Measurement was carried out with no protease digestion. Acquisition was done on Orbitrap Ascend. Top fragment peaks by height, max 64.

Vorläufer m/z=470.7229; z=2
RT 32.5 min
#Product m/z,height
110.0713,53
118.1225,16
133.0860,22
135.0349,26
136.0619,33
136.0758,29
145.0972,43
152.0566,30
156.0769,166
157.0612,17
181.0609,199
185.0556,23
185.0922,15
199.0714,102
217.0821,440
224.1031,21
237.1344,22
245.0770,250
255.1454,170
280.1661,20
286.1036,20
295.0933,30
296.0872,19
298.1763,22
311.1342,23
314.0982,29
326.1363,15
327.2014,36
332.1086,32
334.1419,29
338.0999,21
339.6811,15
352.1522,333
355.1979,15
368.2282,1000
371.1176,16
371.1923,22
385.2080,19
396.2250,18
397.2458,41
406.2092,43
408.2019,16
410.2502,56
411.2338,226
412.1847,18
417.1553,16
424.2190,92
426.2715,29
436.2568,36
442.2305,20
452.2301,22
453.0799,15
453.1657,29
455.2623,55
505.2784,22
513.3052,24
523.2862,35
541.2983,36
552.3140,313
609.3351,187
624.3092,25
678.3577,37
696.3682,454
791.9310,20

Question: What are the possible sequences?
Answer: DESGPSIVH - 0.99

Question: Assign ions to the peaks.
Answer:
368.2282	y3
696.3682	y7
217.0821	a2
552.3140	y5
245.0770	b2
609.3351	y6
255.1454	y2
156.0769	y1
455.2623	y4
110.0713	Imm-H
397.2458	PSIV internal
678.3577	y7-18
332.1086	b3
314.0982	b3-18
298.1763	PSI internal
237.1344	y2-18
280.1661	PSI-18 internal
371.1176	b4-18
339.6811	y7-18^2
355.1979	GPSI internal
185.0922	PS internal

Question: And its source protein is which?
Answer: Actin, cytoplasmic 2 (ACTG1, P63261), residues 363 to 371; number of other genes with the same peptide: 6.